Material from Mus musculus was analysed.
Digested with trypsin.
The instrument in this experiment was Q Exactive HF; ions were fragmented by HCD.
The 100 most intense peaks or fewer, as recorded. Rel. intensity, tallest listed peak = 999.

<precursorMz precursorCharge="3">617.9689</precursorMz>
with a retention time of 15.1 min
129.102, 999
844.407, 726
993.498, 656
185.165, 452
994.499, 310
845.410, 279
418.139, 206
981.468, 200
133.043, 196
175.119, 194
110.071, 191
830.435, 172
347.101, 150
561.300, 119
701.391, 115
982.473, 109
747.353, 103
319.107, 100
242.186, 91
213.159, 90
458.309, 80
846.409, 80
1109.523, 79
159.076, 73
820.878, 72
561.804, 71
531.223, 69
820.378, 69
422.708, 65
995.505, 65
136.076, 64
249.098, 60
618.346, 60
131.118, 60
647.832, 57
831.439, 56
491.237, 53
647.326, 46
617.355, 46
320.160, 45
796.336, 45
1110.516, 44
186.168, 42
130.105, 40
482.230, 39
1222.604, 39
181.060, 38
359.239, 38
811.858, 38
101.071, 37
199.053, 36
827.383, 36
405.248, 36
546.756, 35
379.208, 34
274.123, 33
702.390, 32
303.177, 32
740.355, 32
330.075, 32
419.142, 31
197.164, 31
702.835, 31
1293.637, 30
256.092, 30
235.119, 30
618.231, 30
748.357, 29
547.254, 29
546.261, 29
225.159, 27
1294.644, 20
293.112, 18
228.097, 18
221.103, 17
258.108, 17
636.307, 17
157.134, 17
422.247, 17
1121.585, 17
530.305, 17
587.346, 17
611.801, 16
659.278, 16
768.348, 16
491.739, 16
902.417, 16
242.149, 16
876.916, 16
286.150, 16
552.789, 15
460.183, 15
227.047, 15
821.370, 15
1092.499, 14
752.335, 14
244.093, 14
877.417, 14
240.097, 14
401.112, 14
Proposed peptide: VLC[+57.0215]E[+57.0215]ALQHPGC[+57.0215]NIQR [fairly high]
Chemical formula: C76H126N26O24S2
Precursor error: -1.7 ppm
From protein: NACHT, LRR and PYD domains-containing protein 3 (Nlrp3, Q8R4B8)
Residues: 757-771
Taxon: Mus musculus
Observed mass: 1850.885 Da
Order not fixed by the main ion series: G10-C11, N12-I13
Annotation: 101.071 imm Q, 110.071 imm H, 133.043 imm C(cam), 175.119 y1+, 185.165 a2+, 186.168 a2+ isotope, 213.159 b2+, 286.150 y2-NH3+, 303.177 y2+, 379.208 int. LQH, 418.139 int. C[+57.0215]E[+57.0215]A, 419.142 int. C[+57.0215]E[+57.0215]A isotope, 422.708 y7++, 460.183 int. LC[+57.0215]E[+57.0215], 491.237 y8++, 491.739 y8++ isotope, 530.305 y4+, 531.223 int. LC[+57.0215]E[+57.0215]A, 546.756 y9-NH3++, 547.254 y13+++, 647.326 y11++, 647.832 y11++ isotope, 740.355 y12++, 747.353 y6+, 748.357 y6+ isotope, 811.858 y13-NH3++, 820.378 y13++, 820.878 y13++ isotope, 827.383 y7-NH3+, 844.407 y7+, 845.410 y7+ isotope, 846.409 y7+ 2nd isotope, 876.916 y14++, 877.417 y14++ isotope, 981.468 y8+, 982.473 y8+ isotope, 1092.499 y9-NH3+, 1109.523 y9+, 1222.604 y10+, 1293.637 y11+, 1294.644 y11+ isotope